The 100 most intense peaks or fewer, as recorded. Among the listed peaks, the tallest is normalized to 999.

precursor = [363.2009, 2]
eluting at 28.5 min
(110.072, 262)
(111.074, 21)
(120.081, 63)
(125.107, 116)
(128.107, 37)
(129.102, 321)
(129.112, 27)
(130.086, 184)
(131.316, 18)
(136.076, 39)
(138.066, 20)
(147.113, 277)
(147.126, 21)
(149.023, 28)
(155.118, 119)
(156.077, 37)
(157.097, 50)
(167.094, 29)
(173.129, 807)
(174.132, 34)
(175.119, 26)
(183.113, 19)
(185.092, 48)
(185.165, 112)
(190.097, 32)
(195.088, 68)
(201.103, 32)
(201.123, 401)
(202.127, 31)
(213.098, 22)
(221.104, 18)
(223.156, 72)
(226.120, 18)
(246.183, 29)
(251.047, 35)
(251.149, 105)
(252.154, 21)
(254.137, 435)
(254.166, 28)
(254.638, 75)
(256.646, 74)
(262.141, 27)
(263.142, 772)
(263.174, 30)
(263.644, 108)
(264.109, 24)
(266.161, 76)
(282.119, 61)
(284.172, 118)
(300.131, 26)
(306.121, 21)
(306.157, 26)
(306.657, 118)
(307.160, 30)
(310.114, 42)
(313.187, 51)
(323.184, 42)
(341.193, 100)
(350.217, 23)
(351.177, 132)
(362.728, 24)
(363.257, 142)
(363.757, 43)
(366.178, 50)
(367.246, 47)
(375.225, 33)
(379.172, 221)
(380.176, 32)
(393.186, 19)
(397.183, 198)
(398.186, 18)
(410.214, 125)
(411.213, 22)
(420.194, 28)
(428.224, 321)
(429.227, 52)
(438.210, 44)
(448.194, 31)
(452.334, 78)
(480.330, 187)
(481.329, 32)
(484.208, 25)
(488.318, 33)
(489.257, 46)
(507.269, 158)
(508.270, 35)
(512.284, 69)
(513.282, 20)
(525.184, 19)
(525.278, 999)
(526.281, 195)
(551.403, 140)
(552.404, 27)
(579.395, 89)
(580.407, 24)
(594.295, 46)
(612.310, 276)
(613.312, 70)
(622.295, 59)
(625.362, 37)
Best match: LSPSGHK (confident)
Calculated monoisotopic mass: 724.3868 Da
Bond coverage: 6 of 6
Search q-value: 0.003
Cleavage: one end was not made by the enzyme
Order taken from the database: none
Labelled peaks:
y5	525.278
a2	173.129
y5++	263.142
y5-H2O++	254.137
b2	201.123
y1-H2O	129.102
y4	428.224
y1	147.113
y6	612.310
immonium H	110.072
internal-PSGH	379.172
y5 isotope	526.281
y1-NH3	130.086
y5-H2O	507.269
y4-H2O	410.214
y6++	306.657
y2	284.172
y5++ isotope	263.644
y3	341.193
y2-H2O	266.161
y5-H2O++ isotope	254.638
y6 isotope	613.312
internal-GH	195.088
internal-SGH	282.119
y4 isotope	429.227
internal-SP-CO	157.097
internal-SP	185.092
y6-H2O	594.295
y3-H2O	323.184
y5-H2O isotope	508.270
a2 isotope	174.132
internal-PSGH isotope	380.176
b2 isotope	202.127
y6++ isotope	307.160
internal-GH-CO	167.094
internal-SGH-H2O	264.109
y4-H2O isotope	411.213
immonium H isotope	111.074
b2-H2O	183.113

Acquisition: Proteins were subjected to digestion with trypsin. Note that fragmentation was by HCD.